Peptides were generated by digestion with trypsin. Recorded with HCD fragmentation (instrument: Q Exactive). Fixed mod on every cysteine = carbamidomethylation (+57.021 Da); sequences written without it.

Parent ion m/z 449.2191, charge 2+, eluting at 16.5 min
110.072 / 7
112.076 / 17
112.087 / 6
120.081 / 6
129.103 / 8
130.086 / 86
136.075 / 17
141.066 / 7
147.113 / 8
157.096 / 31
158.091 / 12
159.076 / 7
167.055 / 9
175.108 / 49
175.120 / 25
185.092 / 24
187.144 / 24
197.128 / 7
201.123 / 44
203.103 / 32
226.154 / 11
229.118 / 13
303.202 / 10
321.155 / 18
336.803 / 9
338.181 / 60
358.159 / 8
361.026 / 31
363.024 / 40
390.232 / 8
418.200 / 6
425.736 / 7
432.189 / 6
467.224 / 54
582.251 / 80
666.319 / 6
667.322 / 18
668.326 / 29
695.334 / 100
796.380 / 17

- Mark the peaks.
  112.09	imm. R-NH3
136.08	imm. Y
158.09	y1-NH3
175.11	a2
175.12	y1
185.09	b2-H2O
201.12	int(LD-CO)
203.10	b2
229.12	int(LD)
321.16	y2-NH3
338.18	y2
358.16	int(LDE)
467.22	y3
582.25	y4
695.33	y5
796.38	y6

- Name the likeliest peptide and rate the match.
  TTLDEYR
Probability: 99%

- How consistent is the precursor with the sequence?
  The mass error is -0.3 ppm, as the calculated m/z is 449.2193.

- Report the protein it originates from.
  Heat shock protein 78 (BJF96_g4828, A0AA45AM61), residues 166 to 172; number of other genes with the same peptide: 1.